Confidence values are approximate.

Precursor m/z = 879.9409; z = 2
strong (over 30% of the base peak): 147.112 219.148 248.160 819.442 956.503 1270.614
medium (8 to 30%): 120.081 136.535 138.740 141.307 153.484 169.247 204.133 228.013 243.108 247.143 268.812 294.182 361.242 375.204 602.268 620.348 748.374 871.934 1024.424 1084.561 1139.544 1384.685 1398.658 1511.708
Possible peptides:
* VFQNWQHAQMQLTK	secure
Monoisotopic mass: 1757.8672 Da
Explained intensity: 78%
Cleavages seen: 10 of 13
Neutral mass: 1757.867 Da
Fragment annotation:
120.081 → F immonium
147.112 → y1
219.148 → a2
243.108 → internal-QN
247.143 → b2
248.160 → y2
361.242 → y3
375.204 → b3
620.348 → y5
748.374 → y12-NH3++
819.442 → y7
956.503 → y8
1084.561 → y9
1139.544 → b9
1270.614 → y10
1384.685 → y11
1398.658 → b11
1511.708 → b12

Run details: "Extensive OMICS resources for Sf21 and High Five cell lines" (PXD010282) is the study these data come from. Species listed for the study: Spodoptera frugiperda and Trichoplusia ni. Sample conditions: strain: High Five; material: cells; extract: tryptic peptides, high pH reversed-phase prefractionated; method: MaxQuant Andromeda peak list, HCD FTMS. Cleavage enzyme: trypsin. Fragment peaks have been charge-reduced to 1+ wherever their charge could be determined.